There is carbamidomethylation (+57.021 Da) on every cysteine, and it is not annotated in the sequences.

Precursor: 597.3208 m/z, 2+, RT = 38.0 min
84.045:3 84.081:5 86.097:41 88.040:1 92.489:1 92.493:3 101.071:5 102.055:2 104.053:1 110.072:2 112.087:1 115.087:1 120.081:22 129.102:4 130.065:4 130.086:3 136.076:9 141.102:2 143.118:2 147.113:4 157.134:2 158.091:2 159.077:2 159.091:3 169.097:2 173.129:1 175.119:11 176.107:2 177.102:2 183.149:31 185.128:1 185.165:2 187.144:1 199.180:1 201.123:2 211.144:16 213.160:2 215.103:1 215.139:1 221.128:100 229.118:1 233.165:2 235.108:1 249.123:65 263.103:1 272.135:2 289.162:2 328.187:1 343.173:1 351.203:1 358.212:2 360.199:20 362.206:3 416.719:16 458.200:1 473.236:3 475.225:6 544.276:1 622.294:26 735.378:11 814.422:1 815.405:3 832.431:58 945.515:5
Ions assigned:
221.128,a2
249.123,b2
832.431,y7
86.097,L/I immonium
183.149,internal LP-CO
622.294,y5
120.081,F immonium
360.199,y3
211.144,internal LP
416.719,y7^2
175.119,y1
735.378,y6
475.225,y4
945.515,y8
815.405,y7-NH3
362.206,b3
473.236,internal PIFD
272.135,y2-NH3
358.212,internal FLP
289.162,y2
158.091,y1-NH3
343.173,y3-NH3
88.040,D immonium
263.103,internal FD
235.108,internal FD-CO
112.087,R-NH3 immonium
544.276,internal PIFDA
814.422,y7-H2O
458.200,y4-NH3
Rank 1: TFLPIFDANR, high, 99%
Mods: none | Precursor error: +2.5 ppm | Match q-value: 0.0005

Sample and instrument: The peptides result from digestion with trypsin. The peptide ions were fragmented by HCD; the mass spectrometer was Q Exactive.